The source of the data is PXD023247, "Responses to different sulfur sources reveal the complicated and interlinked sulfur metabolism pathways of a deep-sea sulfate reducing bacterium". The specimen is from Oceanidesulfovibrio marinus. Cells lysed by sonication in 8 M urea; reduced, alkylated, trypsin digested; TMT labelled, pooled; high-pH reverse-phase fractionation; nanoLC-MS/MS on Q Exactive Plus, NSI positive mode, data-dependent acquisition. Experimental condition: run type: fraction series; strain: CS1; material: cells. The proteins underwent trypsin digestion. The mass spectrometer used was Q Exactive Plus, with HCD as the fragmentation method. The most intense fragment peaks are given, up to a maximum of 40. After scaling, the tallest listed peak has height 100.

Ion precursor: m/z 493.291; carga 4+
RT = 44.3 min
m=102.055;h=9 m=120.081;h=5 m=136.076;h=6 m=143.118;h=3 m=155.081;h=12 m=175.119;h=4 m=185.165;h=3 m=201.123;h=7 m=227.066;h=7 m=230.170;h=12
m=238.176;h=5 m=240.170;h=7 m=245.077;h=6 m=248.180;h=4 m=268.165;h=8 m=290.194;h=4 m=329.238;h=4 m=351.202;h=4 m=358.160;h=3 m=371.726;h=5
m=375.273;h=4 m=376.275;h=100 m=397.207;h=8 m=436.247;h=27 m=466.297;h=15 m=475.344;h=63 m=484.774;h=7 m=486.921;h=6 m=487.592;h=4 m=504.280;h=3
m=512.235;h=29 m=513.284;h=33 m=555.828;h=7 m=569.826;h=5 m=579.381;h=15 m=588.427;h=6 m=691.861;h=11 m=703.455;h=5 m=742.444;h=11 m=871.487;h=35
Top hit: (tmt)-VHIYEPGLEDLVK(tmt) (0.99)
PTMs: a TMT 6/10/11-plex tag on the N-terminus and a TMT 6/10/11-plex tag on K13 | Elemental formula: C86[13C]8H150N18[15N]2O25 | Calculated monoisotopic mass: 1969.1290 Da | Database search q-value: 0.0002 | Protein: UDP-glucose 6-dehydrogenase (DQK91_06730, A0A6P1ZMD2) | Protein's organism: Oceanidesulfovibrio marinus | Order not fixed by the main ion series: none
Ion assignments:
y1 376.275
y2 475.344
b5 871.487
b7^2 513.284
int PGLED 512.235
b5^2 436.247
b2 466.297
b3 579.381
int PG 155.081
intact tag 230.170
b4 742.444
b10^2 691.861
Imm-E 102.055
int PGL 268.165
int EPGL 397.207
b6^2 484.774
int ED-18 227.066
Imm-Y 136.076
int ED 245.077
y3 588.427
y2^2 238.176
b8^2 569.826
y4 703.455
b4^2 371.726
b3^2 290.194
b1 329.238
b7-18^2 504.280
int LED 358.160